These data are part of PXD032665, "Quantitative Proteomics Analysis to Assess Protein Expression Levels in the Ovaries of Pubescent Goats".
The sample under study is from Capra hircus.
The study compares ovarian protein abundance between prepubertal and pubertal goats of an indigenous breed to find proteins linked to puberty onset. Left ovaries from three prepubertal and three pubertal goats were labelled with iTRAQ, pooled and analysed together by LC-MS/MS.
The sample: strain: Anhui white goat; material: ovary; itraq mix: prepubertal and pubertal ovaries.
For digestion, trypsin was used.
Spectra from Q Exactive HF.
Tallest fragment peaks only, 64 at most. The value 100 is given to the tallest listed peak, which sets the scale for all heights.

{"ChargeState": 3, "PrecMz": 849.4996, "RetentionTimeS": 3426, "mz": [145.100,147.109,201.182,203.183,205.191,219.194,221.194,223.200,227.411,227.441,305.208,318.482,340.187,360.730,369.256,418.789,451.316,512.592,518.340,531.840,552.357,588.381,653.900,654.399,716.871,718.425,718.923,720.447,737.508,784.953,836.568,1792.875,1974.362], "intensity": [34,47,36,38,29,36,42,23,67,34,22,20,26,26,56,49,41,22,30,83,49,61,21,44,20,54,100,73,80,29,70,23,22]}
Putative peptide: (itraq8)-K(itraq8)VPELMEMFLPATK(itraq8) (prob. 0.99)
PTMs: an iTRAQ 8-plex tag on the N-terminus, an iTRAQ 8-plex tag on K1 and an iTRAQ 8-plex tag on K14 | Precursor error: -0.4 ppm | Share of listed intensity explained: 50% | Bond coverage: 9 of 13 | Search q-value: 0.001 | Neutral mass: 2545.477 Da | Order taken from the database: P3-E4, M8-L10, P11-A12
Fragment matches: 305.208 -> tag ion | 340.187 -> internal PEL | 360.730 -> y4++ | 369.256 -> b1++ | 418.789 -> b2++ | 451.316 -> y1 | 531.840 -> b4++ | 552.357 -> y2 | 588.381 -> b5++ | 653.900 -> b6++ | 718.425 -> b7++ | 720.447 -> y4 | 737.508 -> b1 | 836.568 -> b2